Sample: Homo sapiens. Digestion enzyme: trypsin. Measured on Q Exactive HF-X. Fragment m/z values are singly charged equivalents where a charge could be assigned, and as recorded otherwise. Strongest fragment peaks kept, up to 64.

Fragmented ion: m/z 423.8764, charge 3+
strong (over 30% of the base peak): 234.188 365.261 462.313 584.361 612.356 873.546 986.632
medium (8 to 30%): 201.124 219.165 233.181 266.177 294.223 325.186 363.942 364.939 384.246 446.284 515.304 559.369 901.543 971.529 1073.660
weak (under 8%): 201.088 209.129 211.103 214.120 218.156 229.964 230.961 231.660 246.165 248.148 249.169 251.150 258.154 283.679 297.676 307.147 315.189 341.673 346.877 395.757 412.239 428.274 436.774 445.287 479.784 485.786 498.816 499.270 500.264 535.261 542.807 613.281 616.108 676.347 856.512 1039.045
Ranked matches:
- SLT(ph)R(+6)S(ph)PPAIR(+6) (0.98)
Molecular formula: C35[13C]12H86N16O20P2; Matched intensity: 29%; Bond coverage: 5 of 9; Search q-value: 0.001; Protein match: Serine/arginine repetitive matrix protein 2 (SRRM2, Q9UQ35); Observed mass: 1268.607 Da; Residues whose order the peaks leave open: S1-L2, T3-S5, I9-R10
Annotation:
y2: 294.223
y3: 365.261
y4: 462.313
y4^2: 231.660
y5: 559.369
b2: 201.124
y4-17: 445.287
y7-98^2: 395.757
y8-98: 971.529
y9-98^2: 542.807
b4-98: 446.284
b5-98: 613.281
b5-98^2: 307.147